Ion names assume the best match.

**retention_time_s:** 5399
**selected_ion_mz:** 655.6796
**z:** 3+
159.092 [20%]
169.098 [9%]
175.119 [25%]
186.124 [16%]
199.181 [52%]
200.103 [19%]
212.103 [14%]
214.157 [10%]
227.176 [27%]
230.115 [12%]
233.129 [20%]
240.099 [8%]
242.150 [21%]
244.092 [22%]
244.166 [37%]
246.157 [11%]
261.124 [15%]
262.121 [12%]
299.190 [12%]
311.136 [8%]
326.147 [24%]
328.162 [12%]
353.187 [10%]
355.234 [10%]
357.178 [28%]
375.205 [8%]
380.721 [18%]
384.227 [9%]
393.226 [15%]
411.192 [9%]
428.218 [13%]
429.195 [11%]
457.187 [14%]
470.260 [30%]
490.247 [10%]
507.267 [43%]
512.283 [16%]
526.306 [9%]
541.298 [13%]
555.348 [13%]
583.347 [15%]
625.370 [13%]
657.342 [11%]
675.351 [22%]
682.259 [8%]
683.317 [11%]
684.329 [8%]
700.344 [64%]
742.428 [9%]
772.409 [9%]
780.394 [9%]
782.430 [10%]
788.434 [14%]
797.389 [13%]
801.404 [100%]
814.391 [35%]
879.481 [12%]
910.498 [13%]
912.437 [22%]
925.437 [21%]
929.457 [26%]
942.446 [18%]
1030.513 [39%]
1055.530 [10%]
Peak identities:
y(2)	244.166
y(3)	375.205
y(6)	700.344
y(7)	814.391
y(8)	942.446
y(9)	1055.530
b(2)	227.176
b(3)	355.234
b(4)	470.260
b(5)	583.347
b(7)	782.430
b(8)	910.498
y(6)-NH3	683.317
y(14)-NH3 2+	797.389
a(2)	199.181
a(5)	555.348
int(NPN)	326.147
int(AQQ)	328.162
int(LQD)	357.178
int(PNNM)	457.187
Candidates: {"ILQDIAQQLQNPNNMPK": 0.99}
Modifications: none | Molecular formula: C84H141N25O27S | Error: +1.0 ppm | Backbone bonds with an ion: 11 of 16 | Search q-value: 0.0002 | Measured neutral mass: 1964.017 Da | Stretches of unproven order: A6-Q7, P12-N14, P16-K17

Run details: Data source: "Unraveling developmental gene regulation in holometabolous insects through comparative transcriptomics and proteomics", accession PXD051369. The sample derives from Bombyx mori. Experimental condition: material: whole animal; time: egg, freshly laid (white); stage: egg. Proteolytic enzyme: trypsin. Instrument: Orbitrap Exploris 480 (fragmentation by HCD).